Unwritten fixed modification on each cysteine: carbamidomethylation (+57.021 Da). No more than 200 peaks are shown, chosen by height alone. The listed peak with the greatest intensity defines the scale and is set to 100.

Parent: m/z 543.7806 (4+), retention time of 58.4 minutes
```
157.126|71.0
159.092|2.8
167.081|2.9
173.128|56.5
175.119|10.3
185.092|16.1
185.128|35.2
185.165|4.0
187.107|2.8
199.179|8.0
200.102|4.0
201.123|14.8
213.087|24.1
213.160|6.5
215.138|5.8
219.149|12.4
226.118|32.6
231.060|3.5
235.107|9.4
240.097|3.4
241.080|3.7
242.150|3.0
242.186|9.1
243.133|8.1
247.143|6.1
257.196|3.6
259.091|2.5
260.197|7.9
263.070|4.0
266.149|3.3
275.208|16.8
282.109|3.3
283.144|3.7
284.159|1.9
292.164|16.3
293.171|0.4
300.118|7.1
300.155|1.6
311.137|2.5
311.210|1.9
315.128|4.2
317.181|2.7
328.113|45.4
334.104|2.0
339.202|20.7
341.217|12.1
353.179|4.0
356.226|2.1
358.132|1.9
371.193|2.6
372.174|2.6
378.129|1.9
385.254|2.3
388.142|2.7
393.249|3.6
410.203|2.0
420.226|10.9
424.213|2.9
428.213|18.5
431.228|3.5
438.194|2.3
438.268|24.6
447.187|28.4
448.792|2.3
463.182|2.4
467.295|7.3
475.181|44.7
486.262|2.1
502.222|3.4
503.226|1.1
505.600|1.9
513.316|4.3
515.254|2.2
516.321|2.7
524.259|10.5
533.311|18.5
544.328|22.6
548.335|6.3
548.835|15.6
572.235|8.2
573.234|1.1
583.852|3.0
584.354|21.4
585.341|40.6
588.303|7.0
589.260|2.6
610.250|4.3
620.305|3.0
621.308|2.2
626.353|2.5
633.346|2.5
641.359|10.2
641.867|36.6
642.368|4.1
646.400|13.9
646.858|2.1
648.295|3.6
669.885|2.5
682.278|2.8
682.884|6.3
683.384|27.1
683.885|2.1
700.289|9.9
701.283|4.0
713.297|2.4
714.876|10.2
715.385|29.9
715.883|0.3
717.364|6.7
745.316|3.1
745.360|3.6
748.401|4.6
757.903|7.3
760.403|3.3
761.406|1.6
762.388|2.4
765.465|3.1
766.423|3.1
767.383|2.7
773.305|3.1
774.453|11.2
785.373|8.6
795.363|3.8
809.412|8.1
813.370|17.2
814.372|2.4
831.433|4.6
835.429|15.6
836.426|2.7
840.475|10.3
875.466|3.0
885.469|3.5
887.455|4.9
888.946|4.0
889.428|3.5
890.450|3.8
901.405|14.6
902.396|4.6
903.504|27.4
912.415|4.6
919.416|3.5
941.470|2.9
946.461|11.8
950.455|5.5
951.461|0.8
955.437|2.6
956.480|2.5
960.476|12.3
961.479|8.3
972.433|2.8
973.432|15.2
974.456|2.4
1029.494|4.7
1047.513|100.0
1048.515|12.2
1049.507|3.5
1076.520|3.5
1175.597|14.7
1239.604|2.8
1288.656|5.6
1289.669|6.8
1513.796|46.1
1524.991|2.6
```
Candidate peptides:
  AIPDDFPQLKPDSYFYKK: 99%
Molecular formula: C104H150N22O29
Monoisotopic mass: 2171.0939 Da
Mass error: -0.3 ppm
Intensity explained: 35%
Backbone bonds with an ion: 10 of 17
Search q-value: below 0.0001
Measured neutral mass: 2171.093 Da
Residues whose order the peaks leave open: A1-I2, P3-F6, P7-L9
Assignments: 1047.513 -> y8; 1513.796 -> y12; 328.113 -> internal PDD; 475.181 -> internal PDDF; 585.341 -> y4; 185.128 -> b2; 438.268 -> y3; 339.202 -> internal PQL; 428.213 -> internal KPDS; 275.208 -> y2; 835.429 -> y6; 1175.597 -> y9; 1048.515 -> y8 isotope; 524.259 -> y8++; 700.289 -> internal PDDFPQ; 785.373 -> b14-H2O++; 572.235 -> internal PDDFP; 467.295 -> internal PQLK; 300.118 -> internal PDS; 588.303 -> y9++; 950.455 -> y7; 1029.494 -> y8-H2O; 748.401 -> y5; 610.250 -> internal PDSYF; 257.196 -> y2-H2O; 282.109 -> internal PDS-H2O; 773.305 -> internal PDSYFY; 836.426 -> y6 isotope; 463.182 -> internal PDSY; 515.254 -> y8-H2O++; 378.129 -> internal DDF; 573.234 -> internal PDDFP isotope; 951.461 -> y7 isotope; 293.171 -> y4++

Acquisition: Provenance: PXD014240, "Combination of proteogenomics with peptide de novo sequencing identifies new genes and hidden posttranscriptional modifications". The biological material was derived from Sordaria macrospora. Experimental condition: strain: R19027 (wild type); genotype: wild type; genome: PRJNA391581; material: mycelium; time: 7 days; medium: BMM liquid medium; method: trypsin digestion, pH 8. Cleavage enzyme: trypsin.